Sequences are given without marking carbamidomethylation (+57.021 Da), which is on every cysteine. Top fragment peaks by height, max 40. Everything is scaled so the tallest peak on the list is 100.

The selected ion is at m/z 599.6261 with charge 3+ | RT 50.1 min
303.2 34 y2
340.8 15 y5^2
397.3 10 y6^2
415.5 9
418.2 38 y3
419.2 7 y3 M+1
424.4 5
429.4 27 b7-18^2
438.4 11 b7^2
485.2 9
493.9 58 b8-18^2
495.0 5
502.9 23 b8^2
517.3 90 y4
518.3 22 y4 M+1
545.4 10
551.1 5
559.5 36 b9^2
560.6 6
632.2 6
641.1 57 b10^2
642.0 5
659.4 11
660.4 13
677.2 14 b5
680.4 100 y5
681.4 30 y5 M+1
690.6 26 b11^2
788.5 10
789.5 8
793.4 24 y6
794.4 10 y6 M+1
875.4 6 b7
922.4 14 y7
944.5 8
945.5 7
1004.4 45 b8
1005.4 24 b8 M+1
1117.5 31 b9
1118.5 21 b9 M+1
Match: [Acetyl]-KFMNNPTEIYVDQR, probability 0.60
Precursor neutral mass: 1795.856 Da

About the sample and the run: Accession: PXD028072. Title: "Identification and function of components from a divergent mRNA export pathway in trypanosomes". Source organism: Trypanosoma cruzi Dm28c. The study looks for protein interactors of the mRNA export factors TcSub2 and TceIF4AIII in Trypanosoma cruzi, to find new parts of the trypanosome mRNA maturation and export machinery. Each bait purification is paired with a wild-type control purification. Sample details: strain: Dm28c; treatment: pull-down bait TcSub2. The digest was prepared with trypsin. MS/MS acquired on LTQ Orbitrap XL ETD. The fragment scans are low resolution (about ±0.5 m/z).